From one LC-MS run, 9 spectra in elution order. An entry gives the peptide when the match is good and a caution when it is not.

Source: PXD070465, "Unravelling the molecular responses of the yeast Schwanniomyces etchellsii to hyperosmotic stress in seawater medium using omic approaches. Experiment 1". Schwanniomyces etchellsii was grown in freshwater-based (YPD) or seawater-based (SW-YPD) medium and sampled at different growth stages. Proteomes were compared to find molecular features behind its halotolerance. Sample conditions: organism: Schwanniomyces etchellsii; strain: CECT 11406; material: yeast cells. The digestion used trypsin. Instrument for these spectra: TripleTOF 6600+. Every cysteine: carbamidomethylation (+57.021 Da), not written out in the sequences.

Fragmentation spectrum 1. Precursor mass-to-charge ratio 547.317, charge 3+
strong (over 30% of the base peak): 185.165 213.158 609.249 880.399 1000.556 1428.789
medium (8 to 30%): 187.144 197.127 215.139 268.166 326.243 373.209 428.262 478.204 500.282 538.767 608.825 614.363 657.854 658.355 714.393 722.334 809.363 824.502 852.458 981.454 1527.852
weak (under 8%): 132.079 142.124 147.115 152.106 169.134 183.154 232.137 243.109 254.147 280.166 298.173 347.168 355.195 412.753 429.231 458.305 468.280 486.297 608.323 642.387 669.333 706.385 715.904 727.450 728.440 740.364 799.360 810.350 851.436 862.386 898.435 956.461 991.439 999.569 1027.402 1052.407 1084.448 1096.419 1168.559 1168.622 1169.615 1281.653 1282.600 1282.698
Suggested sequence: LVIVTDPRTDAQAIK
Assignment confidence: fairly confident
PTMs: none
Peak identities:
147.115	y1
185.165	a2
213.158	b2
326.243	b3
500.282	y9++
608.323	y11++
657.854	y12++
714.393	y13++
999.569	y9

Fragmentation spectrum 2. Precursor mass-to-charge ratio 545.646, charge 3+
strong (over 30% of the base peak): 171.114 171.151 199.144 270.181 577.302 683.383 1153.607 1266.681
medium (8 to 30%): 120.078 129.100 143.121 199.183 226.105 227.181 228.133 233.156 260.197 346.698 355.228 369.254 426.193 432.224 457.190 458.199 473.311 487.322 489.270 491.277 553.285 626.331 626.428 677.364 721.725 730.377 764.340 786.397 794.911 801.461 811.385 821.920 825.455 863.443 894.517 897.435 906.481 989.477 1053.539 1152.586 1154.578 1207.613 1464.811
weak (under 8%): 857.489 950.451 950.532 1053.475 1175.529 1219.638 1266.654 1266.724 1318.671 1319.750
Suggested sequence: AVVVIGDSNGHVGLGIK
Assignment confidence: confident
PTMs: none
Peak identities:
171.114	b2
171.151	int(VV-CO)
199.144	int(VV)
228.133	int(GLG)
260.197	y2
270.181	b3
369.254	b4
487.322	y5
491.277	y10++
577.302	y12++
683.383	y14++
894.517	y9
1153.607	y12
1266.681	y13
1464.811	y15

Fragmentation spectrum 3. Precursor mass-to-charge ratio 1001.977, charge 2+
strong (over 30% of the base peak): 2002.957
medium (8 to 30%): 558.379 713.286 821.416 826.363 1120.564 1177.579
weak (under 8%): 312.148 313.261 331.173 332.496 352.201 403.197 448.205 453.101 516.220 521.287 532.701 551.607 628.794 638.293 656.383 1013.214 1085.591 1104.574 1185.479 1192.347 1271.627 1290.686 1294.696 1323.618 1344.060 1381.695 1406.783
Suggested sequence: STNGDTHLGGEDFDIAVVR
Assignment confidence: tentative
Peak identities:
713.286	b7
826.363	b8
1120.564	y10
1177.579	y11
1290.686	y12
2002.957	parent

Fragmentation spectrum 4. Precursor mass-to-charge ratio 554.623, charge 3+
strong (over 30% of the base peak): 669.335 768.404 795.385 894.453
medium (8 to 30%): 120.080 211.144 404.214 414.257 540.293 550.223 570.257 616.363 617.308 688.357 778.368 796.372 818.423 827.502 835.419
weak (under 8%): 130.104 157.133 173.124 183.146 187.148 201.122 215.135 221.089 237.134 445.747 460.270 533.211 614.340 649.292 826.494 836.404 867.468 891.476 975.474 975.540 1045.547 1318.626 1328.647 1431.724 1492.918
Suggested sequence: HVVFGEVVDGYDVVK
Assignment confidence: fairly confident
PTMs: none
Peak identities:
120.080	imm. F
237.134	b2
460.270	y4
540.293	b5
669.335	b6
768.404	b7
778.368	y7-NH3
795.385	y7
867.468	b8
894.453	y8

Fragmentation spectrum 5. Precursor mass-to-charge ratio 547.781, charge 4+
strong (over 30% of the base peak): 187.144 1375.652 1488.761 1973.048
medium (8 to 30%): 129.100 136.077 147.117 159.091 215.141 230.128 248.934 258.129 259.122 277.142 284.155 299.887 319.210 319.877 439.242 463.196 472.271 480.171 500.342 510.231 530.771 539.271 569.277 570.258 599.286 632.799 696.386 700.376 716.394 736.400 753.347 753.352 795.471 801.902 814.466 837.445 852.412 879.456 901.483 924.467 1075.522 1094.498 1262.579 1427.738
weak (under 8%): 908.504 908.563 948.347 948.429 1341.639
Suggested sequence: WAETVIILSGHEVPGEGEHK
Assignment confidence: fairly confident
PTMs: none
Peak identities:
159.091	imm. W
230.128	a2
258.129	b2
569.277	b5-H2O
599.286	y5
700.376	b6
753.352	y7
852.412	y8
879.456	b17-H2O++
901.483	y17++
1262.579	y12
1375.652	y13
1488.761	y14

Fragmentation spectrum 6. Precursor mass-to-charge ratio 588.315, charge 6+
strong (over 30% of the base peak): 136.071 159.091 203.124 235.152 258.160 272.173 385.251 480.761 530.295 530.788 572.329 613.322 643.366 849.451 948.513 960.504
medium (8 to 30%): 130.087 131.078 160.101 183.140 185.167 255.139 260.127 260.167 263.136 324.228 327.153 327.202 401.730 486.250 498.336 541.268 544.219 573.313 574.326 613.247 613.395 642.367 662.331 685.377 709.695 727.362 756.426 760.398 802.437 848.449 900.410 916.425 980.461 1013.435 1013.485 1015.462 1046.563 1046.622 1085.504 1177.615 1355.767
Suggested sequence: YVLEGHDKGVNYATFHPTLPLIVSAGDDRLVK
Assignment confidence: tentative
Peak identities:
130.087	y1-NH3
263.136	b2
324.228	int(LPL)
401.730	y7++
480.761	y9++
498.336	y4-NH3
530.295	y10++
541.268	b10-NH3++
643.366	y12++
802.437	y7
916.425	b16++
960.504	y9

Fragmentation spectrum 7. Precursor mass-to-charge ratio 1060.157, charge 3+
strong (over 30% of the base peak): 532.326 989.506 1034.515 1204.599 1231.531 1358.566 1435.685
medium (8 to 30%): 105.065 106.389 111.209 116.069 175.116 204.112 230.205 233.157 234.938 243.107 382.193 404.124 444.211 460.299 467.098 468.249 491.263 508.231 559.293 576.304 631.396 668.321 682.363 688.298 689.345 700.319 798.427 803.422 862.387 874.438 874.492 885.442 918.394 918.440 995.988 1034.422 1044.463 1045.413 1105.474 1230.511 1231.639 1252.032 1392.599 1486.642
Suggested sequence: MHLPGEDTYWQQGISACAVCDGAVPIFR
Assignment confidence: fairly confident
PTMs: only the fixed ones
Peak identities:
175.116	y1
382.193	b3
404.124	int(CDGA)
532.326	y4
631.396	y5
874.492	y8
1034.515	y9
1044.463	b9
1204.599	y11
1230.511	b10
1358.566	b11
1435.685	y13
1486.642	b12

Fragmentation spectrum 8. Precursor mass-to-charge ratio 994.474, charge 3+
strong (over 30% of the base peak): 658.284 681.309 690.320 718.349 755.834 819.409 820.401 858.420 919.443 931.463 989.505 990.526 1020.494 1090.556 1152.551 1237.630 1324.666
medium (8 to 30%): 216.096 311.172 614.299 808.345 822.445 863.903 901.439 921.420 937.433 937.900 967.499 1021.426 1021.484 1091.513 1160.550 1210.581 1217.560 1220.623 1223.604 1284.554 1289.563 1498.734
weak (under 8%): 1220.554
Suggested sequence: TPGNWDHIVSQSGMFSFTGLTPEMVSR
Assignment confidence: fairly confident
PTMs: none
Peak identities:
216.096	int(SQ)
681.309	b13-H2O++
690.320	b13++
718.349	y6
755.834	b14++
808.345	b7
819.409	y7
863.903	b16-H2O++
921.420	b8
937.433	b17-H2O++
937.900	b17-NH3++
989.505	y9
1020.494	b9
1090.556	y10
1217.560	b11-H2O
1237.630	y11
1324.666	y12

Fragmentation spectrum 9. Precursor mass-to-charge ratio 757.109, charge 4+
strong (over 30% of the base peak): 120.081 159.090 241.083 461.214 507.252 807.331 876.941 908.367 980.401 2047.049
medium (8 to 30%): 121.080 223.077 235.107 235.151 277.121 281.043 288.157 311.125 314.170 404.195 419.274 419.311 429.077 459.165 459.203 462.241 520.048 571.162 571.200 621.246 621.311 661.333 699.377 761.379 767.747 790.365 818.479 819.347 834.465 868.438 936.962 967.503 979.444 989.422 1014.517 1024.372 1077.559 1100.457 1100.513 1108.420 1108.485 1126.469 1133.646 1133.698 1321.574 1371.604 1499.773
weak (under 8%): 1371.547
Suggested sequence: EEFAEALKHDGLVVVDFFATWCGPCK
Assignment confidence: fairly confident
PTMs: only the fixed ones
Peak identities:
120.081	imm. F
159.090	imm. W
241.083	b2-H2O
311.125	y5++
314.170	int(EAL)
404.195	y3
461.214	y4
621.246	y5
761.379	b14-NH3++
790.365	b7
807.331	y6
868.438	b16-NH3++
876.941	b16++
908.367	y7
1108.485	y9-H2O
1126.469	y9
1371.547	y11-NH3
2047.049	b18